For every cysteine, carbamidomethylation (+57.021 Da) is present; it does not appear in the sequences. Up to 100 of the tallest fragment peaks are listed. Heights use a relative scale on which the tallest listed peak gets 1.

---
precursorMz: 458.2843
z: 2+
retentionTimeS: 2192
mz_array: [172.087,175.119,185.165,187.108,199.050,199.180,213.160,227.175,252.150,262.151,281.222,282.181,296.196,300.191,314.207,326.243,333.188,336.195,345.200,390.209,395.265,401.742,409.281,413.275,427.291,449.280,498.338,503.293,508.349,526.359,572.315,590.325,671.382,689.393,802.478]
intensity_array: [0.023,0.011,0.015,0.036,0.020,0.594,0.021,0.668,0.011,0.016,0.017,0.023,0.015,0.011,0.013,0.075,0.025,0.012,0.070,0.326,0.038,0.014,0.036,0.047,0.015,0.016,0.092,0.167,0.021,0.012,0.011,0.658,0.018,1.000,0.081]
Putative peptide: LLVSLGASR, 0.99
PTMs: none; Molecular formula: C40H74N12O12; Error: -0.9 ppm; Precursor neutral mass: 914.554 Da; Order not fixed by the main ion series: none
Matched peaks: 175.12 is y1; 185.17 is internal-LV-CO; 187.11 is internal-VS; 199.18 is a2; 213.16 is internal-LV; 227.18 is b2; 252.15 is y5^2; 262.15 is y2; 282.18 is internal-LVS-H2O; 300.19 is internal-LVS; 326.24 is b3; 333.19 is y3; 336.20 is y7-H2O^2; 345.20 is y7^2; 390.21 is y4; 395.27 is b4-H2O; 401.74 is y8^2; 413.28 is b4; 449.28 is p-H2O^2; 503.29 is y5; 508.35 is b5-H2O; 526.36 is b5; 572.32 is y6-H2O; 590.33 is y6; 671.38 is y7-H2O; 689.39 is y7; 802.48 is y8

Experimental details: The sample: run type: standard. Precursors were fragmented using HCD. Material: synthetic peptides.